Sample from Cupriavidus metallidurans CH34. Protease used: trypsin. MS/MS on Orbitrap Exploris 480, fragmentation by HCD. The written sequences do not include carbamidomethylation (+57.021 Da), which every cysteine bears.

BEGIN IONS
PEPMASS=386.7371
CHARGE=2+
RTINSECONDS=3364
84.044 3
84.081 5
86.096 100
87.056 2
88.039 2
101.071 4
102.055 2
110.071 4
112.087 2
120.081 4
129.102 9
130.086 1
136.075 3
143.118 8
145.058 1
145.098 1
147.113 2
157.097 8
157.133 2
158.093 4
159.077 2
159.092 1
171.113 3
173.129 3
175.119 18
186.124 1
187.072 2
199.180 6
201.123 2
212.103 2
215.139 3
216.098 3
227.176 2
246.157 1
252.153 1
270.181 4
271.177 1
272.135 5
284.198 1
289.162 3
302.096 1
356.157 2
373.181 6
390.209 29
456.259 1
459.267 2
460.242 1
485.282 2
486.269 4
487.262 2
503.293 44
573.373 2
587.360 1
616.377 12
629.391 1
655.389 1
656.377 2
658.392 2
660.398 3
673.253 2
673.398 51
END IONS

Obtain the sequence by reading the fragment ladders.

Since the precursor at m/z 386.7371 has charge 2+, its neutral mass is 771.460 Da.

y ladder from the C-terminus, baseline water + proton = 19.018:
y1 175.119: +156.101 = R
y2 289.162: +114.043 = N
y3 390.209: +101.047 = T
y4 503.293: +113.084 = L/I
y5 616.377: +113.084 = L/I
y6 673.398: +57.021 = G
Gap between the last y ion and the whole peptide (MH+): 99.07 = V

Here is the b series, read from the N-terminus and starting from a proton (1.007):
b ion 157.097: +156.090 = tentatively R, or G + V, order unknown
b ion 270.181: +113.084 = L/I

Result: VGIITNR, 771.460 Da (calculated). The steps do not tell L from I, so the letters chosen there are not shown by the ladders.

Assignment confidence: 99%
Ion assignments:
175.12,y1
289.16,y2
390.21,y3
503.29,y4
252.15,y4^2
616.38,y5
673.40,y6
157.10,b2
270.18,b3
158.09,y1-17
272.14,y2-17
373.18,y3-17
485.28,y4-18
486.27,y4-17
655.39,y6-18
656.38,y6-17
129.10,a2
143.12,internal-GI-28
171.11,internal-GI
199.18,internal-II-28
215.14,internal-IT
216.10,internal-TN
227.18,internal-II
284.20,internal-GII
86.10,imm(L/I)
87.06,imm(N)
112.09,imm(R-17)